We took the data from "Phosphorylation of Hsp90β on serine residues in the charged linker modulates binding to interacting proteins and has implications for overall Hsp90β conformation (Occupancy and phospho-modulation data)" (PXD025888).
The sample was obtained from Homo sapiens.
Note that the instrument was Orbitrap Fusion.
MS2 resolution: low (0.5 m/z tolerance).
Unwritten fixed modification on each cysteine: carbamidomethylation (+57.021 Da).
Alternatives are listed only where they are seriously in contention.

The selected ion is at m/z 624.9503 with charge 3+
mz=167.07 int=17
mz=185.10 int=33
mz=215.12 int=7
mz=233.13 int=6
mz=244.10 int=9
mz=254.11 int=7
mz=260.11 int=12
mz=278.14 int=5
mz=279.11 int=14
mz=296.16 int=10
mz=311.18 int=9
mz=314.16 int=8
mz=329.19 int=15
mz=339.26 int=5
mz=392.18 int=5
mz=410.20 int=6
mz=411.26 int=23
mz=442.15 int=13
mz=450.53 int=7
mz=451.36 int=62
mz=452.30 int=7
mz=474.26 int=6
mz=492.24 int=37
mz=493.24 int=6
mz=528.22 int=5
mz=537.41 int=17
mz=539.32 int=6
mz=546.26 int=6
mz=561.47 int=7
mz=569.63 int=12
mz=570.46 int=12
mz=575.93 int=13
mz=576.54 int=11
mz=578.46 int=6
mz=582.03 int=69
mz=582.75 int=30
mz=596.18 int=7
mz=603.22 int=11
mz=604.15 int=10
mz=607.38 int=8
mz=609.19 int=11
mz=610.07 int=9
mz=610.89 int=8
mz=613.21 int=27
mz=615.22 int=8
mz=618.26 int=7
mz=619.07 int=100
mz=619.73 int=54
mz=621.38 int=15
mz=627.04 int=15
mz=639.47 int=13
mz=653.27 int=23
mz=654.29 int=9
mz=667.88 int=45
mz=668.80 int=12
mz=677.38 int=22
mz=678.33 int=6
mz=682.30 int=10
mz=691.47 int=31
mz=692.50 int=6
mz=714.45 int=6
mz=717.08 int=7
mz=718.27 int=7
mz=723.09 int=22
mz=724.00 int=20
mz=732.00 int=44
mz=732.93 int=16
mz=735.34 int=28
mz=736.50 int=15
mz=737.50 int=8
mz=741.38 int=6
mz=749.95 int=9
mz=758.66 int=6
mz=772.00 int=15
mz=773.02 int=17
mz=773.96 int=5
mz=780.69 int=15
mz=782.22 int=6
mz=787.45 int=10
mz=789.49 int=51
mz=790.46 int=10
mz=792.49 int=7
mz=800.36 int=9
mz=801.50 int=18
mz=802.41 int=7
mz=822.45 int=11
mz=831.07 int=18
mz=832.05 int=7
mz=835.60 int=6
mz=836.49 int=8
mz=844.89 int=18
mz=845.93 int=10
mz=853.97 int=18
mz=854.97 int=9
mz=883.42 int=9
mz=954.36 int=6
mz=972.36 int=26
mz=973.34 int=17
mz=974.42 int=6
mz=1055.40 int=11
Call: ER[+10.0083]DQGGFGDR[+10.0083]NEYGSR[+10.0083]
Estimated confidence: 99%
PTMs: a heavy SILAC label on R2, a heavy SILAC label on R10 and a heavy SILAC label on R16 | Precursor mass error: +0.1 ppm | Intensity explained: 57% | Precursor neutral mass: 1871.829 Da | Residues the ladder does not order: G8-D9
Ion assignments:
| m/z | ion |
|---|---|
| 167.07 | y1-H2O |
| 185.10 | y1 |
| 254.11 | y2-H2O |
| 278.14 | b2-H2O |
| 279.11 | b2-NH3 |
| 296.16 | b2 |
| 311.18 | y3-H2O or y5++ |
| 329.19 | y3 |
| 411.26 | b3 |
| 451.36 | y7++ |
| 474.26 | y4-H2O |
| 492.24 | y4 |
| 493.24 | y4 iso1 |
| 537.41 | y9++ |
| 539.32 | b4 |
| 582.03 | y15+++ |
| 596.18 | b5 |
| 619.07 | prec-H2O+++ |
| 621.38 | y5 |
| 627.04 | b11++ |
| 639.47 | y11++ |
| 653.27 | b6 |
| 654.29 | b6 iso1 |
| 667.88 | y12++ |
| 682.30 | b12-H2O++ |
| 691.47 | b12++ |
| 718.27 | y6-NH3 |
| 732.00 | y13++ |
| 735.34 | y6 |
| 736.50 | y6 iso1 |
| 773.02 | b13++ |
| 789.49 | y14++ |
| 800.36 | b7 |
| 801.50 | b14++ |
| 844.89 | b15++ |
| 883.42 | y7-H2O |
| 954.36 | b9-H2O |
| 972.36 | b9 |
| 973.34 | b9 iso1 |